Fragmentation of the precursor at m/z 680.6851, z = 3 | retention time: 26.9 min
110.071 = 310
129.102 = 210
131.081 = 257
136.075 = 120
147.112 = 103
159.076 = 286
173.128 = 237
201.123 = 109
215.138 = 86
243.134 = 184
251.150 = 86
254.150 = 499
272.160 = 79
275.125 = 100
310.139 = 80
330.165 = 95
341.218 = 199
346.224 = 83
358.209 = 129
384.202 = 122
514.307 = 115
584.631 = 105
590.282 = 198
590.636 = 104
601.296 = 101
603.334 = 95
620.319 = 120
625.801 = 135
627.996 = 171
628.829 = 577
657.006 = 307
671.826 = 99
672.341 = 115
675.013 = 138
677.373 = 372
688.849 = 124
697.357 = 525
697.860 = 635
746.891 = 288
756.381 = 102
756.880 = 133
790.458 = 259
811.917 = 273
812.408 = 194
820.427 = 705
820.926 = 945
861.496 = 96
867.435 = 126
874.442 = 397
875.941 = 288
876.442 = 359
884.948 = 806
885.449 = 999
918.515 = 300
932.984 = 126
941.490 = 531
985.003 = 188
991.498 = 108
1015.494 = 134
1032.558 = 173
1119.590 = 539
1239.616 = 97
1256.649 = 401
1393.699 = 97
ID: ASLEFVHHSNGALYRPNK
Probability: 0.65
Close rivals: ASIEFVHHSNGALYRPNK 0.35
These differ only by I and L, which have the same mass.
Neutral mass: 2039.033 Da
Ions assigned (best match):
110.071 = 310 [imm(H)]
129.102 = 210 [y1-H2O]
131.081 = 257 [y2++]
136.075 = 120 [imm(Y)]
147.112 = 103 [y1]
159.076 = 286 [b2]
173.128 = 237 [internal-SL-CO]
201.123 = 109 [internal-SL]
215.138 = 86 [internal-LE-CO]
243.134 = 184 [internal-LE]
251.150 = 86 [unassigned]
254.150 = 499 [b3-H2O]
272.160 = 79 [b3]
275.125 = 100 [internal-HH]
310.139 = 80 [unassigned]
330.165 = 95 [internal-SLE]
341.218 = 199 [unassigned]
346.224 = 83 [unassigned]
358.209 = 129 [y3]
384.202 = 122 [internal-FVH]
514.307 = 115 [y4]
584.631 = 105 [unassigned]
590.282 = 198 [b11++]
590.636 = 104 [unassigned]
601.296 = 101 [unassigned]
603.334 = 95 [unassigned]
620.319 = 120 [y11-NH3++]
625.801 = 135 [b12++]
627.996 = 171 [y16+++]
628.829 = 577 [y11++]
657.006 = 307 [y17+++]
671.826 = 99 [unassigned]
672.341 = 115 [unassigned]
675.013 = 138 [prec-NH3+++]
677.373 = 372 [y5]
688.849 = 124 [y12-NH3++]
697.357 = 525 [y12++]
697.860 = 635 [y12++ iso1]
746.891 = 288 [y13++]
756.381 = 102 [unassigned]
756.880 = 133 [unassigned]
790.458 = 259 [y6]
811.917 = 273 [y14-NH3++]
812.408 = 194 [unassigned]
820.427 = 705 [y14++]
820.926 = 945 [y14++ iso1]
861.496 = 96 [y7]
867.435 = 126 [unassigned]
874.442 = 397 [unassigned]
875.941 = 288 [y15-H2O++]
876.442 = 359 [y15-NH3++]
884.948 = 806 [y15++]
885.449 = 999 [y15++ iso1]
918.515 = 300 [y8]
932.984 = 126 [y16-NH3++]
941.490 = 531 [y16++]
985.003 = 188 [y17++]
991.498 = 108 [unassigned]
1015.494 = 134 [unassigned]
1032.558 = 173 [y9]
1119.590 = 539 [y10]
1239.616 = 97 [y11-NH3]
1256.649 = 401 [y11]
1393.699 = 97 [y12]

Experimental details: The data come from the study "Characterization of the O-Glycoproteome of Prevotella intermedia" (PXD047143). Source organism: Prevotella intermedia ATCC 25611 = DSM 20706. The sample: strain: ATCC 25611. Enzyme: trypsin. Acquisition instrument: Orbitrap Fusion Lumos.